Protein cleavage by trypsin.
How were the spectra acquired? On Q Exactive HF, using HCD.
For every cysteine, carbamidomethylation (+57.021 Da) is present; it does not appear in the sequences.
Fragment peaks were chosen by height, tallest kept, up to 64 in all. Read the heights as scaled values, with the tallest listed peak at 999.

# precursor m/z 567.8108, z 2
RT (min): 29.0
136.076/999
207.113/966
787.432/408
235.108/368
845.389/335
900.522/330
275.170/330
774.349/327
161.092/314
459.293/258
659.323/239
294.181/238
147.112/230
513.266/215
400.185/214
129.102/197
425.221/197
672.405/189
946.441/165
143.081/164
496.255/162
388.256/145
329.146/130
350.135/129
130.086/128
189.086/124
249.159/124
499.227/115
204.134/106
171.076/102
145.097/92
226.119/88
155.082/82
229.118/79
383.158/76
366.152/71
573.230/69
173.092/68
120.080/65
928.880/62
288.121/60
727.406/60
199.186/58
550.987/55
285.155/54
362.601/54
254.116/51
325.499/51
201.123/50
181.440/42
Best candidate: AYLDNVAIAGK, 99%
Modifications: none
Formula: C51H83N13O16
Error: -0.9 ppm
Explained intensity: 56%
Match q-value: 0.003
Measured neutral mass: 1133.607 Da
Residues whose order the peaks leave open: A1-Y2, N5-V6
Fragment annotation:
136.08 Imm-Y
207.11 a2
787.43 y8
235.11 b2
900.52 y9
275.17 y3
459.29 y5
147.11 y1
400.19 int. DNVA
129.10 y1-H2O
672.41 y7
388.26 y4
329.15 int. DNV
130.09 y1-NH3
204.13 y2
229.12 int. LD
285.16 int. NVA
201.12 int. LD-CO